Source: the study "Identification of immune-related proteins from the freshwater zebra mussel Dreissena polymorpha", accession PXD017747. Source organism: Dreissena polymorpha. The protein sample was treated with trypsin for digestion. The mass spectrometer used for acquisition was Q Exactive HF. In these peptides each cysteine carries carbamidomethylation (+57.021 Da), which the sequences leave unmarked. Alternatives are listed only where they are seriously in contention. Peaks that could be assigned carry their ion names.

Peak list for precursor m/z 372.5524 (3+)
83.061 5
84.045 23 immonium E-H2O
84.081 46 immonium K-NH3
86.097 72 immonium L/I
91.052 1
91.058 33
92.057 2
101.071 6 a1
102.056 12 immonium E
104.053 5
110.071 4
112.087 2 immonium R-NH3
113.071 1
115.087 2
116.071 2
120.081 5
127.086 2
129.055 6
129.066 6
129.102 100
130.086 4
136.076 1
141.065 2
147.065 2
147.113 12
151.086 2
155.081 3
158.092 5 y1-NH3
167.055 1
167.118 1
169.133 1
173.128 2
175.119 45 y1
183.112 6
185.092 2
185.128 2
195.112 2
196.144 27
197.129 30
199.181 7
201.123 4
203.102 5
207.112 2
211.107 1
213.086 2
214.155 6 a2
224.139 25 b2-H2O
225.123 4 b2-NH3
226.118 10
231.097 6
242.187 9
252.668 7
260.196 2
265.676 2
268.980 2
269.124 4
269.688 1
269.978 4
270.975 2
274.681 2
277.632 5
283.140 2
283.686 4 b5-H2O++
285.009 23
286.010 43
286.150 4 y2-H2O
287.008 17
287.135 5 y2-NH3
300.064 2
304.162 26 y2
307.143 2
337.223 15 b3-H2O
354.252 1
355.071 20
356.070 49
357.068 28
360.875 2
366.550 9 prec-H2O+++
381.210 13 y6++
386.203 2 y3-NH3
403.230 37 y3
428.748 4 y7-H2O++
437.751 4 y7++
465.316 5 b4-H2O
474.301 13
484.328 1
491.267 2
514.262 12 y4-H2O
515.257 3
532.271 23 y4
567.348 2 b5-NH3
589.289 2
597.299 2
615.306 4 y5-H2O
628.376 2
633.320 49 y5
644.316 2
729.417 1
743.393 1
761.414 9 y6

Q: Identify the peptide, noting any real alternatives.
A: {"QLLKTEVER": "99%"}

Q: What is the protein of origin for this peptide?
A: C-type lectin domain-containing protein (DPMN_100975, A0A9D4LGP6), residues 104 to 112.